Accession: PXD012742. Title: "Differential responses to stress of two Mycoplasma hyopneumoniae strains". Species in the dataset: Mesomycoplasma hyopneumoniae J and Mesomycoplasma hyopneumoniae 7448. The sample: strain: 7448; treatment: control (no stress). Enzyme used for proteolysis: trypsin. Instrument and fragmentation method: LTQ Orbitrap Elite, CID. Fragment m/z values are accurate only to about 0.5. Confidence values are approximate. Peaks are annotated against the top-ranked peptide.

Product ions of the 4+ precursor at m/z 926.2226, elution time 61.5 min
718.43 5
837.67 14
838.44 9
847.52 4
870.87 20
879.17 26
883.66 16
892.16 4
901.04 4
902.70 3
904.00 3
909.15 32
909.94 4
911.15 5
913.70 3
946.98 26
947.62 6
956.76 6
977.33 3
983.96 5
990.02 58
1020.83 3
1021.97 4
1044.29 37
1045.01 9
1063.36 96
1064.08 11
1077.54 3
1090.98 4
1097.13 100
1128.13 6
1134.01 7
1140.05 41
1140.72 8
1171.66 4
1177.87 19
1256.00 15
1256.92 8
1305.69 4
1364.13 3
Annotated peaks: 837.67 -> y(23)+++, 870.87 -> y(24)+++, 892.16 -> y(17)++, 909.15 -> y(25)+++, 956.76 -> y(18)++, 1044.29 -> y(28)+++, 1045.01 -> b(19)-NH3++ or b(19)-H2O++, 1063.36 -> y(29)+++, 1097.13 -> b(20)++, 1140.05 -> y(31)+++, 1256.00 -> y(23)++
Candidates: {"ATLETGYEIDVPLFIKEGESVIVSTEDGKYVSRG": "high, 90%"}
Modified residues: none | Monoisotopic mass: 3700.8724 Da | Intensity explained: 59% | Cleavages seen: 9 of 33 | Organism: Mesomycoplasma hyopneumoniae | Stretches of unproven order: A1-L3, E4-T5, Y7-I9, P12-K16, G18-S20, V21-G34